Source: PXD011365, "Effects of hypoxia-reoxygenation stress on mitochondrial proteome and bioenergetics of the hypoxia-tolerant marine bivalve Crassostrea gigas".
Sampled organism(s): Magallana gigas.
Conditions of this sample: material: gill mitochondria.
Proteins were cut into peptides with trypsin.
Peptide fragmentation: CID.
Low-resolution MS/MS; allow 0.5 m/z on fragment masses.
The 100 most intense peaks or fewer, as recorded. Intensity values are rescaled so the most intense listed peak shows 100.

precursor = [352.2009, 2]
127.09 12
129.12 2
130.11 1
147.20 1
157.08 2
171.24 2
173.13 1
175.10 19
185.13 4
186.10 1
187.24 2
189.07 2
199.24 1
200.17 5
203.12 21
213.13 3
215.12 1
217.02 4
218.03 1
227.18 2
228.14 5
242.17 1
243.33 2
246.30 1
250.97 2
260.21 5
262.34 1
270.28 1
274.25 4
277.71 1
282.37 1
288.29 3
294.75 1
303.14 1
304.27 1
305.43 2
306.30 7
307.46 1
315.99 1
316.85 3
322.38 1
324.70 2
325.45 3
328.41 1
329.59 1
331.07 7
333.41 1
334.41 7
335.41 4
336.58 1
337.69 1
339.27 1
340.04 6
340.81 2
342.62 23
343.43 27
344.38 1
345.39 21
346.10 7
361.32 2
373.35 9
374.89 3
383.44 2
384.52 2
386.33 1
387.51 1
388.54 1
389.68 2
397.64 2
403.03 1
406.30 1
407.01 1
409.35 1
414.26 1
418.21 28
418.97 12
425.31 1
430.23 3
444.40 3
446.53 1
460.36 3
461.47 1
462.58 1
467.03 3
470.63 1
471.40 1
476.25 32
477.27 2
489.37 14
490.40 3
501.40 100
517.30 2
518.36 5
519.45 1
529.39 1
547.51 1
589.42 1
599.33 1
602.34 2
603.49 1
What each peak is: y(2) = 274.25; y(3) = 373.35; y(4) = 444.40; y(5) = 501.40; b(2) = 203.12; b(3) = 260.21; b(5) = 430.23; b(2)-H2O = 185.13; a(2) or y(1) = 175.10; precursor-H2O++ = 343.43
Top hit: AMGAVVR
How sure: 0.90
Formula: C29H54N10O8S | Precursor error: +3.6 ppm | Share of listed intensity explained: 39% | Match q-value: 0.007 | Species: Magallana gigas | Residues the ladder does not order: A1-M2, V6-R7